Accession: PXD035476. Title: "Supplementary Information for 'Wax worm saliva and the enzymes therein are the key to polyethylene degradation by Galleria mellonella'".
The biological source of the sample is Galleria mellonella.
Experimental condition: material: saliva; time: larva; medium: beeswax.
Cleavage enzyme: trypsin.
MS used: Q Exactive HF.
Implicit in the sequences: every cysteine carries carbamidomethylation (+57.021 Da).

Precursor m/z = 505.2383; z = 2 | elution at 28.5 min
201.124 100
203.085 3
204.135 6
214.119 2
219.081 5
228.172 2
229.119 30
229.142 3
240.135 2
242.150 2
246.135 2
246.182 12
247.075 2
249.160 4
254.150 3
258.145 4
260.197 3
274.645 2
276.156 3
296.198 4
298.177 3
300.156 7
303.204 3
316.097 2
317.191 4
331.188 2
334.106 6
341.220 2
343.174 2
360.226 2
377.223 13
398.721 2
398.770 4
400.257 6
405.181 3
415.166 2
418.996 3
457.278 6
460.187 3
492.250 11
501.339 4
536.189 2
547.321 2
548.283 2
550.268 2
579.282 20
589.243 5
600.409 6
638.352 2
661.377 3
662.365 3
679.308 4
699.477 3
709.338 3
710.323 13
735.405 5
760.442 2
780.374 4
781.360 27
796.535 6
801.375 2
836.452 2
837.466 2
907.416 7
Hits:
- DLAMSN[Deamidated]MVK - confident, 99%
PTMs: deamidation on N6
Theoretical neutral mass: 1008.4620 Da
Share of listed intensity explained: 62%
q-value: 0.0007
Interpreted peaks: 201.124 a2 | 203.085 internal-AM | 219.081 internal-MS | 228.172 y2-H2O | 229.119 b2 | 246.182 y2 | 247.075 internal-N[Deamidated]M | 300.156 b3 | 316.097 internal-MSN[Deamidated]-H2O | 334.106 internal-MSN[Deamidated] | 377.223 y3 | 492.250 y4 | 579.282 y5 | 710.323 y6 | 781.360 y7